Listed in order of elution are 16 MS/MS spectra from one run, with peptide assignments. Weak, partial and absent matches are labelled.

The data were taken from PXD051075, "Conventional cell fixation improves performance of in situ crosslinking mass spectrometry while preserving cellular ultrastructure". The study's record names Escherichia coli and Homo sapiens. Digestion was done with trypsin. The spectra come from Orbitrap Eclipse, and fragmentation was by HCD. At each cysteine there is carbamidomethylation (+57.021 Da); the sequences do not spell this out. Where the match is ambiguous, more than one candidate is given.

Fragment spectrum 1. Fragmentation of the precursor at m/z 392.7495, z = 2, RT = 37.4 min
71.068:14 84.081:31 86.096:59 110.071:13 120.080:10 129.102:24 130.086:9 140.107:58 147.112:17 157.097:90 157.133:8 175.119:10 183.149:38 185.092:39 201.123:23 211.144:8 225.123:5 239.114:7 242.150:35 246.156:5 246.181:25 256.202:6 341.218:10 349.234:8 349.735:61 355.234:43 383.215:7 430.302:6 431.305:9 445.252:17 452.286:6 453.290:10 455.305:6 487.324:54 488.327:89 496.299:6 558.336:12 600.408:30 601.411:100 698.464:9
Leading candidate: SPLGK[+56.0262]VK (probable, 90%)
PTMs: propionylation on K5; Chemical formula: C36H65N9O10; Calculated monoisotopic mass: 783.4854 Da; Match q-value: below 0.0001; Protein: Aldo-keto reductase family 1 member B10 (AKR1B10, O60218); Species: Homo sapiens; Precursor neutral mass: 783.484 Da
Annotation: 147.112 (y1); 246.181 (y2); 430.302 (y3); 487.324 (y4); 600.408 (y5); 349.234 (y6++); 185.092 (b2); 129.102 (y1-H2O); 130.086 (y1-NH3); 157.097 (a2); 341.218 (internal-GK[+56.0262]V); 355.234 (internal-LGK[+56.0262]); 452.286 (internal-PLGK[+56.0262]); 84.081 (imm. K-NH3); 86.096 (imm. L/I)

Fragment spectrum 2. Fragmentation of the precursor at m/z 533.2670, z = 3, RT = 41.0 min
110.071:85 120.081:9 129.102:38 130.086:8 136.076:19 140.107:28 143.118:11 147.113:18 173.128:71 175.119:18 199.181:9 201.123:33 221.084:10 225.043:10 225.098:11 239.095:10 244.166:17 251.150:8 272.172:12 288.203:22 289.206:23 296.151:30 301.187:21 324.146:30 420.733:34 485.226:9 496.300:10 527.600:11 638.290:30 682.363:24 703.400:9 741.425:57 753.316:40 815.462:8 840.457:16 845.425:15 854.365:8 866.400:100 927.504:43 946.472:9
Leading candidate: HSWGK[+56.0262]TYGEHK[+56.0262]R (likely, 70%) or something unlisted (unlikely, 30%)
Precursor neutral mass: 1596.779 Da
Annotation: 175.119 (y1); 496.300 (y3); 682.363 (y5); 845.425 (y6); 946.472 (y7); 225.098 (b2); 110.071 (imm. H); 136.076 (imm. Y)

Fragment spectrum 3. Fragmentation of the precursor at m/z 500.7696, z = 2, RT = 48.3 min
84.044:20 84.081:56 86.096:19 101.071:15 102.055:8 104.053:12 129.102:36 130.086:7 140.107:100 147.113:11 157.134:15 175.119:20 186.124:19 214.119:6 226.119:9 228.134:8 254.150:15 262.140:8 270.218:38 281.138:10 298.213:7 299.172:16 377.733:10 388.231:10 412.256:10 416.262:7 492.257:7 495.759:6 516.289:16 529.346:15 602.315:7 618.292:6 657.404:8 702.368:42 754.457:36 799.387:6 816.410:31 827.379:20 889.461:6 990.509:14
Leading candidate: K[+56.0262]NWQNVR (probable, 90%)
PTMs: propionylation on K1; Chemical formula: C44H69N15O12; Calculated monoisotopic mass: 999.5250 Da; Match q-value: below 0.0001; Protein: Large ribosomal subunit protein uL1 (RPL10A, P62906); Species: Homo sapiens; Precursor neutral mass: 999.525 Da
Annotation: 175.119 (y1); 388.231 (y3); 516.289 (y4); 702.368 (y5); 816.410 (y6); 299.172 (b2); 799.387 (y6-NH3); 157.134 (a1); 492.257 (parent-NH3++); 84.044 (imm. Q-NH3); 101.071 (imm. Q)

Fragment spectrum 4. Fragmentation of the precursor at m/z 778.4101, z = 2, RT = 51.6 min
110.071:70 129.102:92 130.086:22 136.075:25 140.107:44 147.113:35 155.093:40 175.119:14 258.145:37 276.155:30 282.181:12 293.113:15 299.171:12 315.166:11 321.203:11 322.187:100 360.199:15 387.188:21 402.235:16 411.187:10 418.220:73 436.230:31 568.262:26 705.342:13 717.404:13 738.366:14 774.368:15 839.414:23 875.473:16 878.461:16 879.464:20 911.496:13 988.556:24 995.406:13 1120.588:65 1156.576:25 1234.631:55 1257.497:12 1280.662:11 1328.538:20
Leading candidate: HK[+56.0262]NPK[+56.0262]TGIYEEK (probable, 90%)
PTMs: propionylation on K2 and propionylation on K5; Chemical formula: C70H110N18O22; Calculated monoisotopic mass: 1554.8042 Da; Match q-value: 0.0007; Protein: Calnexin (CANX, P27824); Species: Homo sapiens; Precursor neutral mass: 1554.806 Da
Annotation: 147.113 (y1); 276.155 (y2); 568.262 (y4); 738.366 (y6); 839.414 (y7); 1120.588 (y9); 1234.631 (y10); 322.187 (b2); 436.230 (b3); 717.404 (b5); 875.473 (b7); 988.556 (b8); 1280.662 (b10); 129.102 (y1-H2O); 130.086 (y1-NH3); 258.145 (y2-H2O); 387.188 (y3-H2O); 418.220 (b3-H2O); 282.181 (internal-PK[+56.0262]); 293.113 (internal-YE); 299.171 (internal-K[+56.0262]N); 110.071 (imm. H); 136.075 (imm. Y)

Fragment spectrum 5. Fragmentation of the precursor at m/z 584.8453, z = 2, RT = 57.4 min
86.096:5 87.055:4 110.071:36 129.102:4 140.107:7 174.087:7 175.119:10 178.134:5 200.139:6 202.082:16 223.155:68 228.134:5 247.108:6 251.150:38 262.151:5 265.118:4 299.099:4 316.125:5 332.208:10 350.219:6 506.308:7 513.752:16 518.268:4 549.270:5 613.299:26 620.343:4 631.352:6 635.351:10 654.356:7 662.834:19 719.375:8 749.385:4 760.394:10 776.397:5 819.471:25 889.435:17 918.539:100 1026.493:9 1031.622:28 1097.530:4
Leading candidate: HIVK[+56.0262]EFK[+56.0262]R (probable, 90%)
PTMs: propionylation on K4 and propionylation on K7; Chemical formula: C55H89N15O13; Calculated monoisotopic mass: 1167.6764 Da; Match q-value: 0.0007; Protein: Stress-70 protein, mitochondrial (HSPA9, P38646); Species: Homo sapiens; Precursor neutral mass: 1167.676 Da
Annotation: 175.119 (y1); 506.308 (y3); 635.351 (y4); 819.471 (y5); 918.539 (y6); 1031.622 (y7); 251.150 (b2); 350.219 (b3); 332.208 (b3-H2O); 223.155 (a2); 86.096 (imm. L/I); 110.071 (imm. H)

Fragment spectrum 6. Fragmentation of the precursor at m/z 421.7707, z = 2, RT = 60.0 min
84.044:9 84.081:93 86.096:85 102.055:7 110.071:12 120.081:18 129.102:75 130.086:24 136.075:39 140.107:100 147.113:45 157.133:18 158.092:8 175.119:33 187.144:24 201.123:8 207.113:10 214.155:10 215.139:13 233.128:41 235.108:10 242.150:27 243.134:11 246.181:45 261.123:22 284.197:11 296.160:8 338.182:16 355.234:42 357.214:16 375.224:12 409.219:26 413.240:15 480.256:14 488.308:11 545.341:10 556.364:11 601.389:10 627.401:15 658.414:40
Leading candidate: K[+56.0262]GLIEVK (likely, 75%) or [+56.0262]-KGLIEVK (unlikely, 15%)
Protein: Acetyl-CoA acetyltransferase, cytosolic (ACAT2, Q9BWD1); Species: Homo sapiens; Precursor neutral mass: 841.527 Da
Annotation (best match): 147.113 (y1); 246.181 (y2); 375.224 (y3); 488.308 (y4); 601.389 (y5); 658.414 (y6); 242.150 (b2); 355.234 (b3); 129.102 (y1-H2O); 130.086 (y1-NH3); 357.214 (y3-H2O); 157.133 (a1); 214.155 (a2); 284.197 (internal-GLI); 413.240 (internal-GLIE); 84.044 (imm. E-H2O); 84.081 (imm. K-NH3); 86.096 (imm. L/I); 102.055 (imm. E)

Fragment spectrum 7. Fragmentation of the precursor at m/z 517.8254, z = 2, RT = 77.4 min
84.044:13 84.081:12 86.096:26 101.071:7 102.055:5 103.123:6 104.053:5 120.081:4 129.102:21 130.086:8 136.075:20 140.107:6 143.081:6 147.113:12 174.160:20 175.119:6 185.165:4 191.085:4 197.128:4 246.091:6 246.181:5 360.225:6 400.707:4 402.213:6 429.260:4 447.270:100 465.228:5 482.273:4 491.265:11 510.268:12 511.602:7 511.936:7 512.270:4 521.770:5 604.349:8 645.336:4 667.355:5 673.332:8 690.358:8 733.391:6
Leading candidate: K[+56.0262]MKFALLK (unlikely, 30%) or KMK[+56.0262]FALLK (unlikely, 10%) or something unlisted (possible, 60%)
Precursor neutral mass: 1033.636 Da
Annotation (best match): 147.113 (y1); 129.102 (y1-H2O); 130.086 (y1-NH3); 645.336 (b5-NH3); 84.081 (imm. K-NH3); 86.096 (imm. L/I); 104.053 (imm. M); 120.081 (imm. F)

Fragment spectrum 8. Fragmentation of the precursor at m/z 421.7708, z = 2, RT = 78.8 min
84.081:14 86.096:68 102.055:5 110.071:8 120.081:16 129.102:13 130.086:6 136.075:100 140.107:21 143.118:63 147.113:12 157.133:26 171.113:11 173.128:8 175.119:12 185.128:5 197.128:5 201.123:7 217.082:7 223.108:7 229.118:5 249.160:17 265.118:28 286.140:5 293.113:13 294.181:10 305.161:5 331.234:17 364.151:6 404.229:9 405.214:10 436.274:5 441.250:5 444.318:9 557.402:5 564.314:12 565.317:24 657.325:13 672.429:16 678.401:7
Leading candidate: GIDLLK[+56.0262]K (probable, 90%)
PTMs: propionylation on K6; Chemical formula: C39H71N9O11; Calculated monoisotopic mass: 841.5273 Da; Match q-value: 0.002; Precursor neutral mass: 841.527 Da
Annotation: 147.113 (y1); 331.234 (y2); 444.318 (y3); 557.402 (y4); 672.429 (y5); 171.113 (b2); 286.140 (b3); 129.102 (y1-H2O); 130.086 (y1-NH3); 143.118 (a2); 84.081 (imm. K-NH3); 86.096 (imm. L/I)

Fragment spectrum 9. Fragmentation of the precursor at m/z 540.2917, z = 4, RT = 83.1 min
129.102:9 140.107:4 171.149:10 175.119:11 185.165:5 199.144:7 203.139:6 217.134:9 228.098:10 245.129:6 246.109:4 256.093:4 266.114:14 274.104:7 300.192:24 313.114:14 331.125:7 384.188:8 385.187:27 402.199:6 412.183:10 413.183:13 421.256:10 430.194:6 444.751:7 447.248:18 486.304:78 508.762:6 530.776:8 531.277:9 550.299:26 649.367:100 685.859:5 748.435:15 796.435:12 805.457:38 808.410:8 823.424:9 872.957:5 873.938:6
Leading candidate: VVVLMGSTSDLGHCEKIK[+56.0262]K at M+1 (unlikely, 20%) or VVVLMGSTSDLGHCEK[+56.0262]IKK at M+1 (unlikely, 10%) or VVVLMGSTSDLGHCEKIKK[+56.0262] at M+1 (unlikely, 10%) or something unlisted (possible, 60%)
Precursor neutral mass: 2157.138 Da (M+1 peak)
Annotation (best match): 685.859 (y11++); 808.410 (y14++); 873.938 (y15++); 199.144 (b2); 129.102 (y1-H2O); 171.149 (a2)

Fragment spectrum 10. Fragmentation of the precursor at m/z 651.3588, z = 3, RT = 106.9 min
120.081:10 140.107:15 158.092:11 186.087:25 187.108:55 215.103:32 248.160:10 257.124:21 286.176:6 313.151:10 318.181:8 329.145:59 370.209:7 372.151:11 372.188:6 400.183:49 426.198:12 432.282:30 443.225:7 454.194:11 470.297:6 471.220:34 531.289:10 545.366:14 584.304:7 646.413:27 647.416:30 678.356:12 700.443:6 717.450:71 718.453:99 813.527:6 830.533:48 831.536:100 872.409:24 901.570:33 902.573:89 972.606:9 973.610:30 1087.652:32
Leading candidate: VSQEHPVVLTK[+56.0262]FVEGAR (unlikely, 30%) or something unlisted (likely, 70%)
Precursor neutral mass: 1951.055 Da
Annotation: 531.289 (y5); 678.356 (y6); 187.108 (b2); 158.092 (y1-NH3); 426.198 (b4-H2O); 120.081 (imm. F)

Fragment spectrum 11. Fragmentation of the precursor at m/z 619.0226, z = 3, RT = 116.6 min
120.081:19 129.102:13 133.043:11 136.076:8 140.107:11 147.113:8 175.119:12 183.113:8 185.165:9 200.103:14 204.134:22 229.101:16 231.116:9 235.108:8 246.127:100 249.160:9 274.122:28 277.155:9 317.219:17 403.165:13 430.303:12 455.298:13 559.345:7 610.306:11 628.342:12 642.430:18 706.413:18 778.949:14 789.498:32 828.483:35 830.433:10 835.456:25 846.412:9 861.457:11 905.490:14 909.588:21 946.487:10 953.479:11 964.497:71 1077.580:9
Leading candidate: AQVARPGGDTIFGK[+56.0262]IIR (unlikely, 35%) or something unlisted (likely, 65%)
Precursor neutral mass: 1854.046 Da
Annotation: 175.119 (y1); 642.430 (y5); 789.498 (y6); 778.949 (y14++); 828.483 (y15++); 200.103 (b2); 953.479 (b10); 120.081 (imm. F)

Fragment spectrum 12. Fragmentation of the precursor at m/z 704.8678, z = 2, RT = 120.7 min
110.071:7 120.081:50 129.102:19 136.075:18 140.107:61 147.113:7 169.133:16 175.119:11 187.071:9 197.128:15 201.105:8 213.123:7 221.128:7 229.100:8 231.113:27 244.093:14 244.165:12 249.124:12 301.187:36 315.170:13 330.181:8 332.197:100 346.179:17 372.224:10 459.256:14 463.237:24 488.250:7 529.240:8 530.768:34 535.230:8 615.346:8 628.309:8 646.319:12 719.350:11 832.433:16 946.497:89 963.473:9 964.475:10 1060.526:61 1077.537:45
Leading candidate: FTVPMLK[+56.0262]EACR at M+1 (probable, 90%)
PTMs: propionylation on K7; Chemical formula: C62H102N16O17S2; Calculated monoisotopic mass: 1406.7050 Da; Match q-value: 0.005; Protein: X-ray repair cross-complementing protein 6 (XRCC6, P12956); Species: Homo sapiens; Precursor neutral mass: 1407.721 Da (M+1 peak)
Annotation: 175.119 (y1); 535.230 (y4); 719.350 (y5); 832.433 (y6); 963.473 (y7); 1060.526 (y8); 530.768 (y8++); 249.124 (b2); 231.113 (b2-H2O); 330.181 (b3-H2O); 221.128 (a2); 120.081 (imm. F); 964.475 (y7 iso1)

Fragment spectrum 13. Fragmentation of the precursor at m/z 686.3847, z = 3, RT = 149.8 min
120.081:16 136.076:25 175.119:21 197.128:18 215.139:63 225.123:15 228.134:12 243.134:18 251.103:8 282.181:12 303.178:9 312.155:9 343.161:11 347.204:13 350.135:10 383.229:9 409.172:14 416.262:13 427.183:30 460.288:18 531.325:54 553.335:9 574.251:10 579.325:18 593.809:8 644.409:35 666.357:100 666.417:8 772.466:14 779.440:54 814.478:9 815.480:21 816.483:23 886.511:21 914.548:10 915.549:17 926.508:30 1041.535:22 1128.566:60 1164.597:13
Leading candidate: LNPK[+56.0262]TGLIDYNQLALTAR (probable, 90%)
PTMs: propionylation on K4; Chemical formula: C92H153N25O28; Calculated monoisotopic mass: 2056.1317 Da; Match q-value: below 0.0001; Protein: Serine hydroxymethyltransferase, mitochondrial (SHMT2, P34897); Species: Homo sapiens; Precursor neutral mass: 2056.132 Da
Annotation: 175.119 (y1); 347.204 (y3); 460.288 (y4); 531.325 (y5); 644.409 (y6); 772.466 (y7); 886.511 (y8); 1164.597 (y10); 228.134 (b2); 383.229 (internal-PK[+56.0262]T); 553.335 (internal-PK[+56.0262]TGL); 666.417 (internal-PK[+56.0262]TGLI); 136.076 (imm. Y)

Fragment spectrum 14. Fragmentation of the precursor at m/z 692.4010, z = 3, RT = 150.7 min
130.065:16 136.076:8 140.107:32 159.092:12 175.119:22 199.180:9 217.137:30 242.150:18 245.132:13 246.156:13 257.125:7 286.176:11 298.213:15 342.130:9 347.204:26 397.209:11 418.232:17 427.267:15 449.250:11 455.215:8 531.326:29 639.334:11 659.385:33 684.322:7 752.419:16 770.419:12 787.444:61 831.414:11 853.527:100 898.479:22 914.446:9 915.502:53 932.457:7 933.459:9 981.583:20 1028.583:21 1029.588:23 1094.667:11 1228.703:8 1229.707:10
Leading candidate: LK[+56.0262]PEDITQIQPQQLVLR (possible, 40%) or something unlisted (possible, 60%)
Precursor neutral mass: 2074.181 Da
Annotation: 175.119 (y1); 853.527 (y7); 427.267 (y7++); 981.583 (y8); 1094.667 (y9); 298.213 (b2); 639.334 (b5); 752.419 (b6); 418.232 (b7-H2O++); 342.130 (internal-PED); 455.215 (internal-PEDI); 684.322 (internal-PEDITQ)

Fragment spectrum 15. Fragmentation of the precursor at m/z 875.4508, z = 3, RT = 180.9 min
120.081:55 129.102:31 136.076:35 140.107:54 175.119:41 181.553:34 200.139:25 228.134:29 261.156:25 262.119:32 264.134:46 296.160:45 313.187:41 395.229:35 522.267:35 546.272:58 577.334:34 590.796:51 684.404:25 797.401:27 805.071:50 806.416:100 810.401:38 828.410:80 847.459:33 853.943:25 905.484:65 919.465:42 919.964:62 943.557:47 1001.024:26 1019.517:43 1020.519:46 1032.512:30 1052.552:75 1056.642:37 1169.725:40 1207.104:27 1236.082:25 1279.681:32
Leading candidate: QK[+56.0262]VEGTEPTTAFNLFVGNLNFNK (possible, 40%) or something unlisted (possible, 60%)
Precursor neutral mass: 2623.331 Da
Annotation: 261.156 (y2); 522.267 (y4); 806.416 (y7); 905.484 (y8); 1052.552 (y9); 1279.681 (y11); 313.187 (b2); 828.410 (b7); 129.102 (y1-H2O); 296.160 (b2-NH3); 395.229 (b3-NH3); 810.401 (b7-H2O); 590.796 (b11-H2O++); 200.139 (internal-NL-CO); 228.134 (internal-NL); 262.119 (internal-FN); 120.081 (imm. F)

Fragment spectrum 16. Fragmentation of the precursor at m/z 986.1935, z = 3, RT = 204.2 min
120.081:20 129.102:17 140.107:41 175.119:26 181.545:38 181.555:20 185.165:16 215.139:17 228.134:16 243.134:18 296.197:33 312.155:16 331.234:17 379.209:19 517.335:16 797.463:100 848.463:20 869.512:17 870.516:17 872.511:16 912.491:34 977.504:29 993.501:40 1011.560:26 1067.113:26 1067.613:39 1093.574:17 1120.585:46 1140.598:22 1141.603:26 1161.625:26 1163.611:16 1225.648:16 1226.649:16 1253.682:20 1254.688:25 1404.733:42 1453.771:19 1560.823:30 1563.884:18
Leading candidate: K[+56.0262]PLLPYTPGSDVAGVIEAVGDNASAFKK[+56.0262] (unlikely, 25%) or K[+56.0262]PLLPYTPGSDVAGVIEAVGDNASAFK[+56.0262]K (unlikely, 10%) or something unlisted (likely, 65%)
Precursor neutral mass: 2955.559 Da
Annotation (best match): 331.234 (y2); 993.501 (y9); 1163.611 (y11); 869.512 (b7); 1225.648 (b11); 120.081 (imm. F); 870.516 (b7 iso1); 1226.649 (b11 iso1)